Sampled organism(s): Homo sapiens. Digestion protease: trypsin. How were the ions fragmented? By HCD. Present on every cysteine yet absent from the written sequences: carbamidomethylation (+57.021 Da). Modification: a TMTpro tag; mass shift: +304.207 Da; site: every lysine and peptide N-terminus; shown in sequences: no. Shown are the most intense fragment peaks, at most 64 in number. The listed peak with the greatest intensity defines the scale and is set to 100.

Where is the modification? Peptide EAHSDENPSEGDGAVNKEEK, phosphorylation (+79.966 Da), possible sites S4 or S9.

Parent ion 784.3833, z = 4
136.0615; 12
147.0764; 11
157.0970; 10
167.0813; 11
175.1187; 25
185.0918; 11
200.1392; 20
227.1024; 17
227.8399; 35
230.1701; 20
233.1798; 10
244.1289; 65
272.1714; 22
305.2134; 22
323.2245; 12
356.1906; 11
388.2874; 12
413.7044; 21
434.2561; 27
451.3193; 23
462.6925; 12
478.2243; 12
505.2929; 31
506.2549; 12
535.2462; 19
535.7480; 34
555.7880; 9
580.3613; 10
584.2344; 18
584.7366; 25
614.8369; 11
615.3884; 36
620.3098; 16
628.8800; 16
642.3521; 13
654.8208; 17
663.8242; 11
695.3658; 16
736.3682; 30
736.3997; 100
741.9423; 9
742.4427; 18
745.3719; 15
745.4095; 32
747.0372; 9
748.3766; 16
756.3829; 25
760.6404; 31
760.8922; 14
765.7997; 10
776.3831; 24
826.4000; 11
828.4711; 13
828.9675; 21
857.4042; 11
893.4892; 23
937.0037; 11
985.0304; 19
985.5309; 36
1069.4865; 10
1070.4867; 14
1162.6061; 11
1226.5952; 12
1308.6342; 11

The peptide is EAHS(ph)DENPSEGDGAVNKEEK; the site is S4. b5++ at 462.6925 and b7++ at 584.2344 will fit S4 but will not fit S9.

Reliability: secure, 99%
Assignments:
451.3193  y1
580.3613  y2
741.9423  y8++
434.2561  b1
505.2929  b2
642.3521  b3
462.6925  b5++
584.2344  b7++
356.1906  b4-H3PO4++
826.4000  b5-H3PO4
413.7044  b5-H3PO4++
478.2243  b6-H3PO4++
1069.4865  b7-H3PO4
535.2462  b7-H3PO4++
305.2134  cleaved tag
584.7366  b7++ 13C